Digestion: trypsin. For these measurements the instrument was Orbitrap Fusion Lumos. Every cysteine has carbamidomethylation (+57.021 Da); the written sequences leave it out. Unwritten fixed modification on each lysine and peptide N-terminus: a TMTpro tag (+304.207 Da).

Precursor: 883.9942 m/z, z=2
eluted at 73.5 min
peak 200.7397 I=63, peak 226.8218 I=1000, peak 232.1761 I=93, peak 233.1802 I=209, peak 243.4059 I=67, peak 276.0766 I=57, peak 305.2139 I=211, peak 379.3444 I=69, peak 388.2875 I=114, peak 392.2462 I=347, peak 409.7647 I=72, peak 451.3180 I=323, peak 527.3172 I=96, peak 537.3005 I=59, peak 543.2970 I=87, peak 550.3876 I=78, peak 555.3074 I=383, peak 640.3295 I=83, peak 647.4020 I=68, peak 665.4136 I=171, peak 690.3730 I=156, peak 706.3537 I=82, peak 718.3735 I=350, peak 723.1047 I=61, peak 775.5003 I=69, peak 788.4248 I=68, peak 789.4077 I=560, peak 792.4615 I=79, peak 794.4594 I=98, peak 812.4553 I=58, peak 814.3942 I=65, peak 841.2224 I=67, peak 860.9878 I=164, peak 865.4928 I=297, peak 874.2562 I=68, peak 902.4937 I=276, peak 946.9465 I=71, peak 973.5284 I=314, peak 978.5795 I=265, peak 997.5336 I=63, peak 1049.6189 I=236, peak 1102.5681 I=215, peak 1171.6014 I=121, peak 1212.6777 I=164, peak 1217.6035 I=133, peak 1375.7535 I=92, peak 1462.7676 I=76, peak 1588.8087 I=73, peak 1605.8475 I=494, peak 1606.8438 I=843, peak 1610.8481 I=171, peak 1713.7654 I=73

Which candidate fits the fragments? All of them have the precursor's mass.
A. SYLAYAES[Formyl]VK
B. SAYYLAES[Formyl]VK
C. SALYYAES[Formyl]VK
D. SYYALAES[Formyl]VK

Answer D: SYYALAES[Formyl]VK. Matched ions (b and y): 13 for A, 13 for B, 11 for C and 17 for D.

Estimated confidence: 90%
Matched peaks: cleaved tag (305.2139), b1 (392.2462), y1 (451.3180), a2 (527.3172), b2-18 (537.3005), y2 (550.3876), b2 (555.3074), y3-18 (647.4020), y3 (665.4136), a3 (690.3730), b3 (718.3735), b4 (789.4077), y4 (794.4594), y5 (865.4928), b5 (902.4937), b6 (973.5284), y6 (978.5795), y7 (1049.6189), b7 (1102.5681), y8 (1212.6777), b8 (1217.6035), y9 (1375.7535)